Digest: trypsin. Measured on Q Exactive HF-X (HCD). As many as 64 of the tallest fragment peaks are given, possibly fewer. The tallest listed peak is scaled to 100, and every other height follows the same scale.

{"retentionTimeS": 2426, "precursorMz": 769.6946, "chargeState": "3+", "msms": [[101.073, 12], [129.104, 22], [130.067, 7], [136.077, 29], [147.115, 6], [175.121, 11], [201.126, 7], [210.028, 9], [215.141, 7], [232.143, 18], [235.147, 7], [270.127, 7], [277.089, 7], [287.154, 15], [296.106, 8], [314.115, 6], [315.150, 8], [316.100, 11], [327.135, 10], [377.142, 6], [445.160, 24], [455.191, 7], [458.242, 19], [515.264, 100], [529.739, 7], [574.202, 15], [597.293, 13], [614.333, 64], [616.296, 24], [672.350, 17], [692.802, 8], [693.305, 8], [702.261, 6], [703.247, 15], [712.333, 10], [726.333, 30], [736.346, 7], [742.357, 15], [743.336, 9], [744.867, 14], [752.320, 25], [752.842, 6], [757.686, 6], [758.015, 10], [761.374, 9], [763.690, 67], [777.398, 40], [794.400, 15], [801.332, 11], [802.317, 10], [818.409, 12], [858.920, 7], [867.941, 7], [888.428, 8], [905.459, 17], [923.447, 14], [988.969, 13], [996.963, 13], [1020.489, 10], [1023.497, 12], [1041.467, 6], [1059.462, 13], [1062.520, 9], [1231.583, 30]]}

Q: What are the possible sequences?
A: QWM[Oxidation]EEVKEPNDQYVGPEGR
Match probability: 0.99

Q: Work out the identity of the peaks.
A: y1 at 175.121, y2 at 232.143, y4 at 458.242, y5 at 515.264, y6 at 614.333, y7 at 777.398, y8 at 905.459, y9 at 1020.489, y11 at 1231.583, y11++ at 616.296, y13++ at 744.867, y14++ at 794.400, y15++ at 858.920, y16++ at 923.447, y17++ at 996.963, b2 at 315.150, y8-NH3 at 888.428, y13-NH3++ at 736.346, b3-NH3 at 445.160, b4-NH3 at 574.202, b5-H2O at 702.261, b5-NH3 at 703.247, b6-H2O at 801.332, b6-NH3 at 802.317, b8-NH3 at 1059.462, b8-H2O++ at 529.739, b11-H2O++ at 692.802, a1 at 101.073, a2 at 287.154, parent-H2O+++ at 763.690, int. M[Oxidation]E at 277.089, int. PND at 327.135, int. PNDQ at 455.191, immonium Y at 136.077, b11-H2O++ M+1 at 693.305

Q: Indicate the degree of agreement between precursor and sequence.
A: Using the theoretical m/z of 769.6831, one obtains an error of +15.0 ppm.

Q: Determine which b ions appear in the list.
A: b2.